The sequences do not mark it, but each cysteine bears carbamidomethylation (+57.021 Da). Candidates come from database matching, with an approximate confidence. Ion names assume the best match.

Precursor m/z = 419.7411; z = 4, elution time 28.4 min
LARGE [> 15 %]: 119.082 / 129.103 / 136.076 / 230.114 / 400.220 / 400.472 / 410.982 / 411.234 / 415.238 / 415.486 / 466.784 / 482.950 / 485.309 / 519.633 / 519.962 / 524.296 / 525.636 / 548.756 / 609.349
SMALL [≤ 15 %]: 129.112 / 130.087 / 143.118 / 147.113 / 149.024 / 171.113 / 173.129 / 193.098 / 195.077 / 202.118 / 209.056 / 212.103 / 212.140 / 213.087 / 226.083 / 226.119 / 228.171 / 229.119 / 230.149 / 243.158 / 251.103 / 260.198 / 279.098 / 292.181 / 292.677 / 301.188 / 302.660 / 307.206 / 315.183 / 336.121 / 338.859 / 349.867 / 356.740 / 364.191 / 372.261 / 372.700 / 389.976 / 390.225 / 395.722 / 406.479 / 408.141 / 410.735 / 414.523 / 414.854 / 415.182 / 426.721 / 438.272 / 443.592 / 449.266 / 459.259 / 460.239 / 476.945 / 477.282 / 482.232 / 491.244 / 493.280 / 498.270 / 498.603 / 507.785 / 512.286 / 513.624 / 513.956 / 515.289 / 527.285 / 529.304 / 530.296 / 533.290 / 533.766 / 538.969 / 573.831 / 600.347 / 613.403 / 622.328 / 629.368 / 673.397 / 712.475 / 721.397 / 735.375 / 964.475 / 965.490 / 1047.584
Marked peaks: {"415.486": "p-NH3++++", "524.296": "y9++", "415.238": "p-H2O++++", "129.103": "y1-H2O", "609.349": "y11++", "466.784": "y8++", "485.309": "y4", "136.076": "Imm-Y", "301.188": "int. TAK", "573.831": "y10++", "613.403": "y5", "356.740": "y6++", "147.113": "y1", "712.475": "y6", "143.118": "int. AV-CO", "449.266": "y12+++", "459.259": "b5", "515.289": "y9-H2O++", "438.272": "y7++", "530.296": "b6", "243.158": "y4++", "673.397": "y12++", "130.087": "y1-NH3", "226.119": "int. PQ", "512.286": "b6-H2O", "372.700": "b8++", "336.121": "int. DGY", "171.113": "int. AV", "260.198": "y2", "964.475": "b10", "1047.584": "y9", "307.206": "y5++", "228.171": "int. VK", "315.183": "b7++", "600.347": "y11-H2O++", "349.867": "y9+++", "629.368": "b7"}
Putative peptide: SATAKAVDGYVKPQIK
Assignment confidence: secure, 99%
Modifications: none
Calculated monoisotopic mass: 1674.9305 Da
Mass error: +2.9 ppm
Share of listed intensity explained: 49%
Cleavages seen: 11 of 15
Protein match: Signal transducer and activator of transcription 5B (STAT5B, P51692)
Location: 690-705
Protein's organism: Homo sapiens
Observed mass: 1674.935 Da

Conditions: This one is from Homo sapiens. These are HCD spectra.